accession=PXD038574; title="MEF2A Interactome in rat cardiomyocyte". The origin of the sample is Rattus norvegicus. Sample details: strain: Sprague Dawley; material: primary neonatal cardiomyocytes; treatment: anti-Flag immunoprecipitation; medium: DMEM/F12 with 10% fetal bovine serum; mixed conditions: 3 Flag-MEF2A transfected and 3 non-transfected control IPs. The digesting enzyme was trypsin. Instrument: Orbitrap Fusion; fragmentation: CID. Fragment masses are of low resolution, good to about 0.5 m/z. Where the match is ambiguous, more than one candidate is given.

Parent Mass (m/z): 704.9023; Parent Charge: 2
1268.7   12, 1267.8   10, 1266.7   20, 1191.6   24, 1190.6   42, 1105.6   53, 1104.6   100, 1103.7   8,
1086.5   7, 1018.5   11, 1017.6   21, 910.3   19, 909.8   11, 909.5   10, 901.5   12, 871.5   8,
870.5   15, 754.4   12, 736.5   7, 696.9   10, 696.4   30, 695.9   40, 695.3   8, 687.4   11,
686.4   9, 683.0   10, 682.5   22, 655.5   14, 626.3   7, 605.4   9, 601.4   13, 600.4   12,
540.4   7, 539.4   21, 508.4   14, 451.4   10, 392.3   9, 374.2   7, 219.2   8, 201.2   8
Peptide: (itraq8)-SFSQFGK(itraq8), 99%
PTMs: an iTRAQ 8-plex tag on the N-terminus and an iTRAQ 8-plex tag on K7
Theoretical neutral mass: 1407.7972 Da
Precursor error: -5.1 ppm
Matched intensity: 31%
Bond coverage: 6 of 6
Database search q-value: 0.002
Fragment ions: 451.4 (y1); 508.4 (y2); 655.5 (y3); 870.5 (y5); 1017.6 (y6); 392.3 (b1); 539.4 (b2); 626.3 (b3); 754.4 (b4); 901.5 (b5); 736.5 (b4-H2O); 695.9 (parent-H2O++); 540.4 (b2 isotope); 871.5 (y5 isotope); 1018.5 (y6 isotope)